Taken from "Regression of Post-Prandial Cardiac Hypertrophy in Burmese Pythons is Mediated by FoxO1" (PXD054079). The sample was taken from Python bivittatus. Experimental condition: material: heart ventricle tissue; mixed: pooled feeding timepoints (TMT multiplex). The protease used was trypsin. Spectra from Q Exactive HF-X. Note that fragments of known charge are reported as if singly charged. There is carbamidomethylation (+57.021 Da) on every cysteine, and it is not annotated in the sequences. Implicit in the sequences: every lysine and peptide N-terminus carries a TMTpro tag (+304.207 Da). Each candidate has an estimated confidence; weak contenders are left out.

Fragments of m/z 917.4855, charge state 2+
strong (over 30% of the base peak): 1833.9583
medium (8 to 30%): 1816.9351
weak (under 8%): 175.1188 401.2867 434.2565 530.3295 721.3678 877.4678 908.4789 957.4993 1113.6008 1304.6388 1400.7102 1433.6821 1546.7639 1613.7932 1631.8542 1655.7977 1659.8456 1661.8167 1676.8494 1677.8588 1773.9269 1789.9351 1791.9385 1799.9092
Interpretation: ETGERPSNEEILR
Reliability: confident, 99%
Monoisotopic mass: 1832.9553 Da; Source protein: Mitochondrial proton/calcium exchanger protein-like (LOC103055850, A0A9F5MYE3); Protein's organism: Python bivittatus; Observed mass: 1832.956 Da
Identified fragments:
175.1188 → y1
401.2867 → y3
434.2565 → b1
530.3295 → y4
721.3678 → b4
877.4678 → b5
908.4789 → p-18^2
957.4993 → y8
1113.6008 → y9
1304.6388 → b9
1400.7102 → y12
1433.6821 → b10
1546.7639 → b11
1631.8542 → a12
1659.8456 → b12
1833.9583 → p